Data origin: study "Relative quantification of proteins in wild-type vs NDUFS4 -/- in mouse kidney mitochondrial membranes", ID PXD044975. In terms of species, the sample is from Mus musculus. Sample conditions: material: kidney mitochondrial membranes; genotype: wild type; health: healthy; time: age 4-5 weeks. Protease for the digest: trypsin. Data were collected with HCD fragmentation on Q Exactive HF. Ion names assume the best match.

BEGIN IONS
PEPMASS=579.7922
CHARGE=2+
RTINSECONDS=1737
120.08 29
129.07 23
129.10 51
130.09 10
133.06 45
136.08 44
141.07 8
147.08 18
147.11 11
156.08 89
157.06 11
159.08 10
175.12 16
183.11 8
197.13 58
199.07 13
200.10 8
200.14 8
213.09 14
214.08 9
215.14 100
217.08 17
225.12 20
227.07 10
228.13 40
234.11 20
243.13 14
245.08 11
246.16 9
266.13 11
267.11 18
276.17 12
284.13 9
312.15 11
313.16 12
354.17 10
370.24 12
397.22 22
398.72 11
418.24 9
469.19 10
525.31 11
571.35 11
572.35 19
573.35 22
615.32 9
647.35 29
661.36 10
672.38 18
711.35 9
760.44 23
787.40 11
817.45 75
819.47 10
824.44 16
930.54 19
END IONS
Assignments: 156.08 -> y1, 284.13 -> y2, 397.22 -> y3, 525.31 -> y4, 672.38 -> y5, 787.40 -> y6, 243.13 -> b2, 266.13 -> y2-H2O, 267.11 -> y2-NH3, 225.12 -> b2-H2O, 354.17 -> b3-H2O, 469.19 -> b4-H2O, 215.14 -> a2, 370.24 -> int KLQ, 120.08 -> imm. F
Assignment: ELEDFKLQH, probability 0.99
Error: -1.6 ppm
Protein match: Glutamate dehydrogenase 1, mitochondrial (Glud1, P26443)
Protein positions: 347-355
Taxon: Mus musculus
Observed mass: 1157.570 Da
Peptide ends: one end was not made by the enzyme